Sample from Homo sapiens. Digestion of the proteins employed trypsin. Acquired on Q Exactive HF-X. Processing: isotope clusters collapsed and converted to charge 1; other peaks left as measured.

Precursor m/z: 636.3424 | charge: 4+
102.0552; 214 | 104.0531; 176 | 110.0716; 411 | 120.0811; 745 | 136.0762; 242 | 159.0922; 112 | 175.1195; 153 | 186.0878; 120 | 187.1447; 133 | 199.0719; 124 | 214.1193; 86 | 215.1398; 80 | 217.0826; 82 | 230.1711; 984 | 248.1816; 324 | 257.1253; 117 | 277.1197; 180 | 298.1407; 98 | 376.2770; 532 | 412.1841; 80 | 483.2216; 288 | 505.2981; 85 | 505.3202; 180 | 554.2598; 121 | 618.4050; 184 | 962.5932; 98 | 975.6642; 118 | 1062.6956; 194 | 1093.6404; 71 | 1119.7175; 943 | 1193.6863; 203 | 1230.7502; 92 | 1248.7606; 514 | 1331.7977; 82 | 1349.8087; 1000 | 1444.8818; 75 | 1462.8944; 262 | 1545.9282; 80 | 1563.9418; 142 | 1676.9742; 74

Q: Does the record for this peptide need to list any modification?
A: Modified: yes (a TMT 6/10/11-plex tag on K16 and a TMT 6/10/11-plex tag on K19).

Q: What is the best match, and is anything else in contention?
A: ESVNAAFEMTLTEGSK(+229.16)LEK(+229.16)
Estimated confidence: 99%

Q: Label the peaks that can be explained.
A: 376.2770 y1; 505.3202 y2; 618.4050 y3; 975.6642 y4; 1062.6956 y5; 1119.7175 y6; 1248.7606 y7; 1349.8087 y8; 1462.8944 y9; 1563.9418 y10; 217.0826 b2; 1230.7502 y7-H2O; 1331.7977 y8-H2O; 1444.8818 y9-H2O; 1545.9282 y10-H2O; 1676.9742 y11-H2O; 199.0719 b2-H2O; 298.1407 b3-H2O; 412.1841 b4-H2O; 483.2216 b5-H2O; 554.2598 b6-H2O; 102.0552 a1; 186.0878 NA internal; 187.1447 TL-CO internal; 214.1193 VN internal; 215.1398 TL internal; 257.1253 NAA internal; 277.1197 FE internal; 104.0531 immonium M; 120.0811 immonium F; 230.1711 whole tag

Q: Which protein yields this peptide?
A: Enoyl-CoA hydratase, mitochondrial (ECHS1, P30084), residues 242 to 260.

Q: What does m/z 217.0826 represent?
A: The signal at m/z 217.0826 corresponds to b2, namely the first 2 residues (ES), charge 1+.

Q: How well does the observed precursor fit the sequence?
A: Since the calculated m/z is 636.3423, the error works out to +0.1 ppm.